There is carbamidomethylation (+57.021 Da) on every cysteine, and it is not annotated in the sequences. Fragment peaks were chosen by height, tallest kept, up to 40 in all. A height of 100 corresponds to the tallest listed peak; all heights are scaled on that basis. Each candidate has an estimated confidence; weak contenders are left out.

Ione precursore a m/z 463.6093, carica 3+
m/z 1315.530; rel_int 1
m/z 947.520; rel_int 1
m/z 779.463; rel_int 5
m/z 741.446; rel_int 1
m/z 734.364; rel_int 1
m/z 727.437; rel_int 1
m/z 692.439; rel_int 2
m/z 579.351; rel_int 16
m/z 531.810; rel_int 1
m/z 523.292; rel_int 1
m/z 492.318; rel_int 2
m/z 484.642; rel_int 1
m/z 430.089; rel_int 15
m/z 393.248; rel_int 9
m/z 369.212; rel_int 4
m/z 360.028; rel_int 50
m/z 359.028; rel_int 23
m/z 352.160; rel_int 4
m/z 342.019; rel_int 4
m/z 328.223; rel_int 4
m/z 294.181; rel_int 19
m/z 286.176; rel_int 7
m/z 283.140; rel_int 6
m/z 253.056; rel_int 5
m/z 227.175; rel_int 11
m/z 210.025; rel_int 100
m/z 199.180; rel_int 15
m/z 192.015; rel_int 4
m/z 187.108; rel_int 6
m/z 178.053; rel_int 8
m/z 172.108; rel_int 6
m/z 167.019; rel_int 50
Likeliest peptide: ILTPGQSLSVVFK [99%]
Mods: none
Chemical formula: C65H109N15O18
Explained intensity: 26%
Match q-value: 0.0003
From protein: Complement C4 (LOC106573398, A0ABM3EVL7)
Protein positions: 465-477
Measured neutral mass: 1387.806 Da
Fragment ions: y2 = 294.181 | y5 = 579.351 | a2 = 199.180 | b2 = 227.175 | y3 = 393.248 | internal SVV = 286.176 | internal PGQ = 283.140 | y7 = 779.463 | internal LTPG = 369.212 | b3 = 328.223 | y4 = 492.318 | y6 = 692.439 | y9-NH3 = 947.520

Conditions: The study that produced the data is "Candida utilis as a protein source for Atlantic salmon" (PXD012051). Organism(s): Salmo salar. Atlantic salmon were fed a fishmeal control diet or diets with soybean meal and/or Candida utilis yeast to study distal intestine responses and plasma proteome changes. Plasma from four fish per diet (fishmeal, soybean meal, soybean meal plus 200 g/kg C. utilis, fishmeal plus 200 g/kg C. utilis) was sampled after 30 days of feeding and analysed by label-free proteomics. Sample conditions: material: blood plasma. The proteins had been digested by trypsin. Spectra from Q Exactive.